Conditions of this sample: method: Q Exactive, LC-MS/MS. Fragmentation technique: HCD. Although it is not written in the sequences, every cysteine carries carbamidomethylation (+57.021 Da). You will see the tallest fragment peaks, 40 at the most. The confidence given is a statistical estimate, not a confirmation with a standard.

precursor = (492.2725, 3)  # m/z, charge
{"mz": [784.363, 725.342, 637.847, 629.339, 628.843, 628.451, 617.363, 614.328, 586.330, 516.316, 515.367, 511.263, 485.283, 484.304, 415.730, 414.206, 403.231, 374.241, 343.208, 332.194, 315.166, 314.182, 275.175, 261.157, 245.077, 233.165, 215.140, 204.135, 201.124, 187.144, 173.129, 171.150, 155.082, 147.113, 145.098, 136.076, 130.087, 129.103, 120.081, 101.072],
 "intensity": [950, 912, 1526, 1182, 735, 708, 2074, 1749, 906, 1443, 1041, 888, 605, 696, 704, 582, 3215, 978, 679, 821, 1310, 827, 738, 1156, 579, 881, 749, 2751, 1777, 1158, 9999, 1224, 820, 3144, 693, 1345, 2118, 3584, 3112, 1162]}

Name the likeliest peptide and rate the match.
SLQREPFTIAQGK
Posterior probability: 99%

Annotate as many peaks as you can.
147.113 = y1, 204.135 = y2, 332.194 = y3, 403.231 = y4, 516.316 = y5, 617.363 = y6, 637.847 = y11++, 201.124 = b2, 485.283 = b4, 614.328 = b5, 129.103 = y1-H2O, 130.087 = y1-NH3, 314.182 = y3-H2O, 315.166 = y3-NH3, 628.843 = y11-H2O++, 629.339 = y11-NH3++, 173.129 = a2, 586.330 = a5, 187.144 = int TI-CO, 215.140 = int TI, 511.263 = int QREP, 101.072 = immonium Q, 120.081 = immonium F

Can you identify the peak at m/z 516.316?
m/z 516.316 = y5; the last 5 residues (IAQGK), charge 1+.

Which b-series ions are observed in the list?
b2, b4 and b5.

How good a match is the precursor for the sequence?
Since the calculated m/z is 492.2719, the error works out to +1.1 ppm.